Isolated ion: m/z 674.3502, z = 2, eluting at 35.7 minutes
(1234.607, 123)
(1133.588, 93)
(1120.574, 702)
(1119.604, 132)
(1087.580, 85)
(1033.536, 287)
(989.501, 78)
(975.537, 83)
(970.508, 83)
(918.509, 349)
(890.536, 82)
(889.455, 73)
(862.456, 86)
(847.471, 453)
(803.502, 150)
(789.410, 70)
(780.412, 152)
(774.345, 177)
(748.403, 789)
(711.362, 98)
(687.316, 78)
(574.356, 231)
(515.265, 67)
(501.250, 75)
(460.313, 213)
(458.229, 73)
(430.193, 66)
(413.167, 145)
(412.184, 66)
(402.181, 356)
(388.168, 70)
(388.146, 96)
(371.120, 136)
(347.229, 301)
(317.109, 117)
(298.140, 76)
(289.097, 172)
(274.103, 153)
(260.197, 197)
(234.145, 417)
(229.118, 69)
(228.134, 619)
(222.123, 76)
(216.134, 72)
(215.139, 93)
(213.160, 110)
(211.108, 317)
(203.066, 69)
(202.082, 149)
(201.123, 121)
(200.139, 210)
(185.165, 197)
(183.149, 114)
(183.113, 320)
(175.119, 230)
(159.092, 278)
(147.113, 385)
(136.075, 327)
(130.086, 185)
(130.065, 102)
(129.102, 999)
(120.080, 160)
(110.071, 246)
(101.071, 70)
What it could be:
#1 LNSDAVC[Propionamide]NIISK (90%)
Modifications: propionamide on C7
Molecular formula: C56H98N16O20S
Calculated monoisotopic mass: 1346.6864 Da
Precursor error: -0.4 ppm
Explained intensity: 70%
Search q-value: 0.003
Observed mass: 1346.686 Da
Identified fragments: 129.102 = y1-H2O, 130.086 = y1-NH3, 147.113 = y1, 183.113 = IS-H2O internal, 200.139 = a2, 201.123 = IS internal, 202.082 = NS internal, 203.066 = SD internal, 211.108 = b2-NH3, 216.134 = y2-H2O, 228.134 = b2, 234.145 = y2, 274.103 = SDA internal, 289.097 = C[Propionamide]N internal, 298.140 = b3-NH3, 317.109 = NSD internal, 347.229 = y3, 388.146 = NSDA internal, 388.168 = VC[Propionamide]N internal, 402.181 = C[Propionamide]NI internal, 412.184 = b4-H2O, 413.167 = b4-NH3, 430.193 = b4, 460.313 = y4, 501.250 = VC[Propionamide]NI internal, 515.265 = C[Propionamide]NII internal, 574.356 = y5, 748.403 = y6, 774.345 = b7, 847.471 = y7, 918.509 = y8, 1033.536 = y9, 1120.574 = y10, 1234.607 = y11

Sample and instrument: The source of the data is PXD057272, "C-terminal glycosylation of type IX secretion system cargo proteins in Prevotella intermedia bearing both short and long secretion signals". Taxon: Prevotella intermedia ATCC 25611 = DSM 20706. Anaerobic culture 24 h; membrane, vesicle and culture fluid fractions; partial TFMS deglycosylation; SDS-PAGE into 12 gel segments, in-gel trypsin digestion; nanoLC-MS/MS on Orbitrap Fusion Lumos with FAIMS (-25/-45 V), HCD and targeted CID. Conditions of this sample: strain: ATCC 25611; medium: brain-heart infusion and tryptic soy broth with hemin, vitamin K and cysteine; time: 24 h growth. Cleaved with trypsin. The spectra were recorded on Orbitrap Fusion Lumos.